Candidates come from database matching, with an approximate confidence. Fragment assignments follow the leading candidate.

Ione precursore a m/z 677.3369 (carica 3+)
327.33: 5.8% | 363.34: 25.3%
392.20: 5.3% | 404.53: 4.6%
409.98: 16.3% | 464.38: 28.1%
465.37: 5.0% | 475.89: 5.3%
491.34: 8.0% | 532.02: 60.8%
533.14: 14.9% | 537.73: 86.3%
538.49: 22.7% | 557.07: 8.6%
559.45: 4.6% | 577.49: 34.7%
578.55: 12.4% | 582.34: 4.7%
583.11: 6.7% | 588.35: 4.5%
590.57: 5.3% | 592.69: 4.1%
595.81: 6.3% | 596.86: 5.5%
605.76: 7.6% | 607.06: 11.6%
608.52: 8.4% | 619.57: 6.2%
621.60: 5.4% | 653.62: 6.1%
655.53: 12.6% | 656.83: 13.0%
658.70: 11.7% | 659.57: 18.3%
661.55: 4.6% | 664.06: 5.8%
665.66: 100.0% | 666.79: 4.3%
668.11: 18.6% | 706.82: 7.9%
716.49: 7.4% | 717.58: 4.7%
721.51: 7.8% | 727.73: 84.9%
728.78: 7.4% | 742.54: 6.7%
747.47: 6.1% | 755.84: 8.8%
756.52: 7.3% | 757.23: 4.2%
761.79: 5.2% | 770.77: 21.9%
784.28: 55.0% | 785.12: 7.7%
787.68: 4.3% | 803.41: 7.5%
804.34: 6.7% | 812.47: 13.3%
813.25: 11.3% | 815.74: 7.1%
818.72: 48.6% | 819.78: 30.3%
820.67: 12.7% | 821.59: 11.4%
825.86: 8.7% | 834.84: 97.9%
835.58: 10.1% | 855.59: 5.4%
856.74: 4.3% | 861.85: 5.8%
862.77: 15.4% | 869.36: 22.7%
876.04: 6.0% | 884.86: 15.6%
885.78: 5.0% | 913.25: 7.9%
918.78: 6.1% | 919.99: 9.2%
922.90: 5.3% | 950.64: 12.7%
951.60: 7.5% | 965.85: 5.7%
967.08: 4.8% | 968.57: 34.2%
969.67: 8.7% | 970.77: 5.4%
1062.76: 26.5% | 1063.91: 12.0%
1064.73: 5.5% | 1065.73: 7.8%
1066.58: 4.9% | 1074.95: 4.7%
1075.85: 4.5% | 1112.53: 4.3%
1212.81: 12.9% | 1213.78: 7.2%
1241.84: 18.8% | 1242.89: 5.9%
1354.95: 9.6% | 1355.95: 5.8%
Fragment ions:
537.73,y4
608.52,y5 +A
721.51,y6 +I
818.72,y7 +P
409.98,y7 2+
965.85,y8 +F
1062.76,y9 +P
532.02,y9 2+
770.77,y13 2+
884.86,y15 2+ +EV
392.20,b3 +DFE
491.34,b4 +V
619.57,b5 +Q
968.57,b8 +DSF
1065.73,b9 +P
1212.81,b10 +F
607.06,b10 2+
655.53,b11 2+ +P
590.57,y5-H2O
716.49,b6-H2O
950.64,b8-H2O
819.78,y7 isotope
951.60,b8-H2O isotope
969.67,b8 isotope
1063.91,y9 isotope
1066.58,b9 isotope
1213.78,b10 isotope
First choice: DFEVQDSFPFPIALSW[Trp->Kynurenin]K
Assignment confidence: strong
PTMs: oxidation to kynurenine on W16
Chemical formula: C97H136N20O28
Matched intensity: 34%
Bonds covered: 10 of 16
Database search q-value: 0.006
Measured neutral mass: 2028.989 Da
Order not fixed by the main ion series: D1-F2, D6-F8, L14-K17

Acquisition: The sample was prepared from Selaginella moellendorffii. The sample: run type: fraction series; material: green tissue; extract: native protein extract, size exclusion chromatography; fraction: SEC fraction 20. Digestion: trypsin. Spectra were acquired on Orbitrap Fusion Lumos. Low-resolution MS/MS; allow 0.5 m/z on fragment masses.